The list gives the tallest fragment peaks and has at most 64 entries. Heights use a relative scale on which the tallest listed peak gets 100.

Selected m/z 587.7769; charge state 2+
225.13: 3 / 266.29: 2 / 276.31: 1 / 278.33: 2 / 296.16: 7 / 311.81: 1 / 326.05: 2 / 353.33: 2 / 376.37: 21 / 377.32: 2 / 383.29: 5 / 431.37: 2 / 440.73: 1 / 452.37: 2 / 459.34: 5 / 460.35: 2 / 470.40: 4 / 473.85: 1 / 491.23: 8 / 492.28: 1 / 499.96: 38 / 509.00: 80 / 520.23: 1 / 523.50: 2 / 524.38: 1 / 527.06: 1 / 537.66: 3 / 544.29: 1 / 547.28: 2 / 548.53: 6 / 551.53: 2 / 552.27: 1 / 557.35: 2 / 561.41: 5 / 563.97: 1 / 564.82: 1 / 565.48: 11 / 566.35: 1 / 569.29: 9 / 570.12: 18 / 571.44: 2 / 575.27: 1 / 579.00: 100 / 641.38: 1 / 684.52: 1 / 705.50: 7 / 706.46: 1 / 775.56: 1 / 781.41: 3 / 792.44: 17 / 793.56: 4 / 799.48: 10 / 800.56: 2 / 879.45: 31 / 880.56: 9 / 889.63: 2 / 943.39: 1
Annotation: [(376.37, "y4"), (491.23, "y5"), (705.50, "y7"), (792.44, "y8"), (879.45, "y9"), (509.00, "y10^2+"), (537.66, "y11^2+"), (296.16, "b3"), (383.29, "b4"), (470.40, "b5"), (799.48, "b8"), (499.96, "y10-18^2+"), (278.33, "b3-18"), (565.48, "b6-18"), (781.41, "b8-18"), (579.00, "p-18^2+"), (377.32, "y4 isotope"), (492.28, "y5 isotope"), (566.35, "b6-18 isotope"), (706.46, "y7 isotope"), (793.56, "y8 isotope"), (800.56, "b8 isotope"), (880.56, "y9 isotope")]
Potential peptides:
1) TGHSSLTDGSGR 99%
PTMs: none
Chemical formula: C45H75N17O20
Calculated monoisotopic mass: 1173.5374 Da
Error: +1.5 ppm
Matched intensity: 81%
Backbone bonds with an ion: 7 of 11

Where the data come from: The study's record names Bathymodiolus thermophilus and Bathymodiolus azoricus. Sample details: material: gill tissue. Digested with trypsin. Fragment masses are of low resolution, good to about 0.5 m/z.